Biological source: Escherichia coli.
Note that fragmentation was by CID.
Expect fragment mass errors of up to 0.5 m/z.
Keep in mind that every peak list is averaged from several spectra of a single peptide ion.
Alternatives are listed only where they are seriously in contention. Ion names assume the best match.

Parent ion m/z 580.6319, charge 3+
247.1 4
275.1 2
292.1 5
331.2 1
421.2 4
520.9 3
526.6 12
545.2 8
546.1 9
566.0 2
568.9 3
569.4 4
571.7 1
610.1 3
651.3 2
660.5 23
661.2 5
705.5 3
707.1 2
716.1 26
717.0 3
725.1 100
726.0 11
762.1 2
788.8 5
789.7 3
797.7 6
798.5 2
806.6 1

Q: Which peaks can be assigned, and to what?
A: y3 +LAK = 331.2, y10++ = 545.2, y11++ +E = 610.1, y12++ +T = 660.5, y13++ +E = 725.1, y14+++ +K = 526.6, b2 +YK = 292.1, b3 +E = 421.2, b5 +TE = 651.3, b12++ = 705.5, b13++ +L = 762.1, b14++ +A = 797.7, y13-H2O++ = 716.1

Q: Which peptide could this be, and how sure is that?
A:
#1 YKETESSAVREELAK (confidence 99%)

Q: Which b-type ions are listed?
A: b2, b3, b5, b12, b13 and b14.

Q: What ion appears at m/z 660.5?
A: The peak at m/z 660.5 is assigned to y12++, which represents the last 12 residues (TESSAVREELAK), charge 2+.